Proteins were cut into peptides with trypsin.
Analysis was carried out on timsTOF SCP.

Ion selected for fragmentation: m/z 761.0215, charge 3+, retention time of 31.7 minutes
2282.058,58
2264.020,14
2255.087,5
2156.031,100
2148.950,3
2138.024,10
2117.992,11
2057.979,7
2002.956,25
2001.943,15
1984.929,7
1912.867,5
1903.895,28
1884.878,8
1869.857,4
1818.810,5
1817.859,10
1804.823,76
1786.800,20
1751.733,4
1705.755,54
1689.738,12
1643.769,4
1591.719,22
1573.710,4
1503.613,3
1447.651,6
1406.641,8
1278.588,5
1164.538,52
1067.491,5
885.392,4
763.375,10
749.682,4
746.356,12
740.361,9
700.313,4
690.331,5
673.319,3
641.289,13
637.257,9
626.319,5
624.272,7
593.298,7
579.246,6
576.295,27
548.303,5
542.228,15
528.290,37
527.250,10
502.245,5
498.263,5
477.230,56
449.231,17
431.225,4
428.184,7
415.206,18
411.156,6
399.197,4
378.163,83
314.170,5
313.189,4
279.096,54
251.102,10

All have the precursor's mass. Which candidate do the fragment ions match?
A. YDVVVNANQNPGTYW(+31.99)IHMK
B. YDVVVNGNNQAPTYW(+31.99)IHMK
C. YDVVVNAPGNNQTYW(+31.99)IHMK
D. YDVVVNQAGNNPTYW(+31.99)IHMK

Answer: A, YDVVVNANQNPGTYW(+31.99)IHMK. Matched b and y ion counts: 17 for A, 13 for B, 13 for C and 13 for D.

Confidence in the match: 90%
Peak labels: y(3) 415.206, y(4) 528.290, y(5) 746.356, y(8) 1067.491, y(9) 1164.538, y(10) 1278.588, y(11) 1406.641, y(13) 1591.719, y(14) 1705.755, y(15) 1804.823, y(16) 1903.895, y(17) 2002.956, y(18) 2117.992, b(2) 279.096, b(3) 378.163, b(4) 477.230, b(5) 576.295, b(6) 690.331, y(13)-H2O 1573.710, y(15)-H2O 1786.800, y(17)-H2O 1984.929, b(6)-NH3 673.319, a(2) 251.102, a(4) 449.231, a(5) 548.303, DVV internal 314.170, VNAN internal 399.197, NANQ internal 428.184, PGTYW(+31.99) internal 637.257